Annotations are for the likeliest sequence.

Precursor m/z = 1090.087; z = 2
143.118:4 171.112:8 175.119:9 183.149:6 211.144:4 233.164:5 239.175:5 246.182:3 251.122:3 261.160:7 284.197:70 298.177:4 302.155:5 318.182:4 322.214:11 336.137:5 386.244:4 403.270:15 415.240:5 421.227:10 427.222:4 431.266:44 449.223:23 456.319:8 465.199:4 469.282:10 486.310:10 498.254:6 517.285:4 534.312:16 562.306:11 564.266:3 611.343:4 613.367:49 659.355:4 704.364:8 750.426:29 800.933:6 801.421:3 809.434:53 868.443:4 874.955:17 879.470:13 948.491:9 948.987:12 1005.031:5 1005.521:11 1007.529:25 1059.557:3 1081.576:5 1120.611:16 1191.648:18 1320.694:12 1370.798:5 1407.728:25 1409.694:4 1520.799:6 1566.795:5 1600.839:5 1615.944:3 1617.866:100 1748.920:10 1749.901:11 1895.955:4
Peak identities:
175.119,y(1)
613.367,y(5)
750.426,y(6)
879.470,y(7)
1007.529,y(8)
1120.611,y(9)
1191.648,y(10)
1320.694,y(11)
1407.728,y(12)
704.364,y(12) 2+
1520.799,y(13)
1617.866,y(14)
809.434,y(14) 2+
874.955,y(15) 2+
1895.955,y(16)
948.491,y(16) 2+
1005.031,y(17) 2+
171.112,b(2)
284.197,b(3)
431.266,b(4)
562.306,b(5)
659.355,b(6)
1059.557,b(10)
1566.795,b(14)
1600.839,y(14)-NH3
143.118,a(2)
403.270,a(4)
534.312,a(5)
1081.576,prec-NH3 2+
183.149,int(PI-CO)
211.144,int(PI)
233.164,int(IF-CO)
261.160,int(IF)
298.177,int(PIS)
427.222,int(PISE)
498.254,int(PISEA)
611.343,int(PISEAI)
948.987,y(16) 2+ isotope
Proposed sequence: GIIFMPISEAIQEHPELVR, probability 0.99
Theoretical neutral mass: 2178.1507 Da
Neutral mass: 2178.159 Da
Residues the ladder does not order: G1-I2, P15-V18

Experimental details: Species listed for the study: Cellulophaga lytica and Pseudosulfitobacter pseudonitzschiae. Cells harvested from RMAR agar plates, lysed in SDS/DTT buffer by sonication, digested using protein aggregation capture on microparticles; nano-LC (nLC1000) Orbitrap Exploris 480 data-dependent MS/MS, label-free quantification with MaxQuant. Recorded for this sample: material: cells from agar colonies; medium: RMAR agar (1.2% agar). The proteins underwent trypsin digestion. The spectra come from Orbitrap Exploris 480, and fragmentation was by HCD.